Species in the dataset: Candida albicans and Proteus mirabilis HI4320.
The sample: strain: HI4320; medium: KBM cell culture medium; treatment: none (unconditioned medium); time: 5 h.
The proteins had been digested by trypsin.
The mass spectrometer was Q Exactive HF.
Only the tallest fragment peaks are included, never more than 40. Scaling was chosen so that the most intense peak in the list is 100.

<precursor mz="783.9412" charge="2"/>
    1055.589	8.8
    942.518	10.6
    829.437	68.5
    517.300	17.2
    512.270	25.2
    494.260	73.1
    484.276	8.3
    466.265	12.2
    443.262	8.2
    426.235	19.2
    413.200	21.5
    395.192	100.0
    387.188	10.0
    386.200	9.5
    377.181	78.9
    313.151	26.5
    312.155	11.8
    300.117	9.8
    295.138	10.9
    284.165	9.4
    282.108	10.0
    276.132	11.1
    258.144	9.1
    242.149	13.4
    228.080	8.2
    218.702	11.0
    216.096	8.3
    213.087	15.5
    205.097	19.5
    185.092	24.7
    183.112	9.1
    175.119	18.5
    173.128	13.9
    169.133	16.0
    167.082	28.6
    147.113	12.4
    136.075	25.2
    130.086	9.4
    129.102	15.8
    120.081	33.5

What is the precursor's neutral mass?
Using (m/z − 1.00728) × 2, the mass is 1565.868 Da.

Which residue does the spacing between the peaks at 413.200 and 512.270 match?
The gap amounts to 99.070; the matching residue is valine (V) at residue mass 99.068.

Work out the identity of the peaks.
ion	m/z
y1 +K	147.113
y4 +LQE	517.300
y7 +PSQ	829.437
y8 +L	942.518
y9 +L	1055.589
b3 +[Gln->pyro-Glu]-QVT	312.155
b4 +T	413.200
b5 +V	512.270
y1-H2O	129.102
y1-NH3	130.086
y2-H2O	258.144
y3-H2O	386.200
y3-NH3	387.188
b4-H2O	395.192
b5-H2O	494.260
a2	183.112
a3	284.165
a5	484.276
internal PS-H2O	167.082
internal PS	185.092
internal SQ	216.096
internal QL	242.149
internal PSQ-H2O	295.138
internal PSQ	313.151
internal LPSQ	426.235

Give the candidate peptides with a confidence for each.
1) [Gln->pyro-Glu]-QVTTVLLPSQLQEK: confident

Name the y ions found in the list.
y1, y4, y7, y8 and y9.

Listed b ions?
b3, b4 and b5.

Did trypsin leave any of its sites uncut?
No missed sites.

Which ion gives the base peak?
You are looking at b4-H2O at m/z 395.192, which corresponds to the first 4 residues (QVTT), charge 1+ after loss of water.